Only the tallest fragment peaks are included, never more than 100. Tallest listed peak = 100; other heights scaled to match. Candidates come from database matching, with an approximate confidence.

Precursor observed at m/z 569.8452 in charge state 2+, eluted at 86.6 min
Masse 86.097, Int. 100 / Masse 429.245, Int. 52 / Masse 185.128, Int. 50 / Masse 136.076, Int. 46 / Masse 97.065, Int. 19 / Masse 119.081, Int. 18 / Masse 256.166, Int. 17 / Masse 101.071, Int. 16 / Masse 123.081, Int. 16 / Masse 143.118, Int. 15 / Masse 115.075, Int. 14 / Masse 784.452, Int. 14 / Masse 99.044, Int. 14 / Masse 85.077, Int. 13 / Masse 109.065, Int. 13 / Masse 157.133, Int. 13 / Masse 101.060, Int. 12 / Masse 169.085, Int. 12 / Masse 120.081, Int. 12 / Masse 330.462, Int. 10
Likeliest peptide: LAAVLELPANK
Probability: 90%
Competing matches: none
Modifications: none; Elemental formula: C52H91N13O15; Calculated monoisotopic mass: 1137.6758 Da; Mass error: +0.1 ppm; Cleavages seen: 4 of 10; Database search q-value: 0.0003; From protein: Splicing factor 3A subunit 1 (CHLRE_06g307450v5, A0A2K3DRF1); Protein's organism: Chlamydomonas reinhardtii; Order not fixed by the main ion series: L1-A2, L5-L7, P8-K11
Assignments: 86.097 (L/I immonium); 429.245 (y4); 185.128 (b2); 256.166 (b3); 784.452 (y7); 157.133 (a2)

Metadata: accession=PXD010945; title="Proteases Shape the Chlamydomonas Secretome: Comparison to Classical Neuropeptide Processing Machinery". The sample originates from Chlamydomonas reinhardtii. The sample was digested using trypsin. Mass spectrometer used: Orbitrap Fusion.